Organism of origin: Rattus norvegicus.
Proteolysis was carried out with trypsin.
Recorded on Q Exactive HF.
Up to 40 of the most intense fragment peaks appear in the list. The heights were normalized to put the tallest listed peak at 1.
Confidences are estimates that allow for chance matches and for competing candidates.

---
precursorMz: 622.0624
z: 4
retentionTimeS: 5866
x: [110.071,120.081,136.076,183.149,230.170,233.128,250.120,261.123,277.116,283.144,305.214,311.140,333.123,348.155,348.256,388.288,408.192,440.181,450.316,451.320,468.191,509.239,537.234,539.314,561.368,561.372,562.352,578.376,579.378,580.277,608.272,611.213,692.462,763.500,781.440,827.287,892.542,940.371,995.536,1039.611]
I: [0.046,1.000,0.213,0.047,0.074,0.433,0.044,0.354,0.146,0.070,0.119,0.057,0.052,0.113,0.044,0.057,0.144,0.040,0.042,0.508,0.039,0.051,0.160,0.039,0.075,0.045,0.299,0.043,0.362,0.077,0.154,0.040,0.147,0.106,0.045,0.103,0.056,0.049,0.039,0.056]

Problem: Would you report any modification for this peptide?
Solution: Yes. Modification entry: a TMTpro tag on K18.

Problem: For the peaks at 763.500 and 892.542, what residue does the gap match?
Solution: Taking the difference yields 129.042, in agreement with glutamate (E), residue mass 129.043.

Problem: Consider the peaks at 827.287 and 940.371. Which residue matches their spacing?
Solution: The separation is 113.084, consistent with leucine or isoleucine (L/I) at residue mass 113.084.

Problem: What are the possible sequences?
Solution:
1. MSNYDTDLFVPYFEAIQK(tmtpro) (prob. 0.99)

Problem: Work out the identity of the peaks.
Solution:
120.081  Imm-F
136.076  Imm-Y
233.128  int. PY-CO
261.123  int. PY
277.116  int. FE
283.144  int. YF-CO
305.214  cleaved tag
311.140  int. YF
333.123  b3
348.155  int. FEA
408.192  int. PYF
440.181  int. YFE
451.320  y1
537.234  int. PYFE
561.368  y2-H2O
562.352  y2-NH3
579.378  y2
608.272  int. PYFEA
611.213  b5
692.462  y3
763.500  y4
827.287  b7
892.542  y5
940.371  b8
995.536  y14++
1039.611  y6

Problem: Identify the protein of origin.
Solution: Alanine--tRNA ligase, cytoplasmic (Aars1, P50475), residues 255 to 272.

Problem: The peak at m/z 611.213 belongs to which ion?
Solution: m/z 611.213 is due to b5, that is, the first 5 residues (MSNYD), charge 1+.